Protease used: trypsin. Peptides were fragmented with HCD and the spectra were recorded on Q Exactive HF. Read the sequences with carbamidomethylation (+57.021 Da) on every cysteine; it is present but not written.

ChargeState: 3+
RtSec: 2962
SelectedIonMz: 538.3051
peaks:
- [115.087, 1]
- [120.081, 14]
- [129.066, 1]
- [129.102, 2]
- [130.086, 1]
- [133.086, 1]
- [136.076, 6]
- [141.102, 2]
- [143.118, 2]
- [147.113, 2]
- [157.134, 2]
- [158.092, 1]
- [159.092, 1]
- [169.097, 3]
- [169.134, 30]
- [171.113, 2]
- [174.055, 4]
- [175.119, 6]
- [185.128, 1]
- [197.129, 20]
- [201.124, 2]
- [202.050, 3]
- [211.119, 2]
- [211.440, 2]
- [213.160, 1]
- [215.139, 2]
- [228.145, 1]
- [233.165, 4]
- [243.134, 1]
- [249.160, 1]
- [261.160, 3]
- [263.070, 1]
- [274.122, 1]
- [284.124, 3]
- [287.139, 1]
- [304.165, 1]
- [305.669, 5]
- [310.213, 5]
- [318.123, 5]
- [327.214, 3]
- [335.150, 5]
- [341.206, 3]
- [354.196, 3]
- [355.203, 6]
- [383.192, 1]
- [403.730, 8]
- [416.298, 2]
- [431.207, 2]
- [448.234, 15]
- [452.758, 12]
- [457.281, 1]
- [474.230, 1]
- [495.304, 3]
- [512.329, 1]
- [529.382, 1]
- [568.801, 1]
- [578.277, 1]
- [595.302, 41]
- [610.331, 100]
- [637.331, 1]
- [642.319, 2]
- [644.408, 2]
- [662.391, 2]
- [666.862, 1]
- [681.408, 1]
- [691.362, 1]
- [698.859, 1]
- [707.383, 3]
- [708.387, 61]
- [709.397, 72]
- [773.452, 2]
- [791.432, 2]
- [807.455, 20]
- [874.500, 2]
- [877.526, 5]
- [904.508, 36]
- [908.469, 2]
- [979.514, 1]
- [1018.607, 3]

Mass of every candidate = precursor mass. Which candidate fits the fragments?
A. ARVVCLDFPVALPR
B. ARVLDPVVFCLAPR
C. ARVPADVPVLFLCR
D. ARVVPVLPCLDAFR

C (ARVPADVPVLFLCR).

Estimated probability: 99%
Fragment ions: y1 +R = 175.12 | y2 +C = 335.15 | y3 +L = 448.23 | y4 +F = 595.30 | y5 +L = 708.39 | y6 +V = 807.46 | y7 +P = 904.51 | y7^2 = 452.76 | b2 +AR = 228.15 | b3 +V = 327.21 | b5 +PA = 495.30 | b6 +D = 610.33 | b6^2 = 305.67 | b7 +V = 709.40 | b7^2 = 355.20 | b8^2 +P = 403.73 | b10 +VL = 1018.61 | y1-NH3 = 158.09 | y2-NH3 = 318.12 | y3-NH3 = 431.21 | y4-NH3 = 578.28 | y5-NH3 = 691.36 | b2-NH3 = 211.12 | a7 = 681.41 | internal-PA-CO = 141.10 | internal-PA = 169.10 | internal-VP-CO = 169.13 | internal-VP = 197.13 | internal-VL = 213.16 | internal-LF-CO = 233.17 | internal-LF = 261.16 | internal-LC = 274.12 | internal-PAD = 284.12 | internal-PVL = 310.21 | internal-VPAD = 383.19 | internal-PVLF = 457.28 | immonium F = 120.08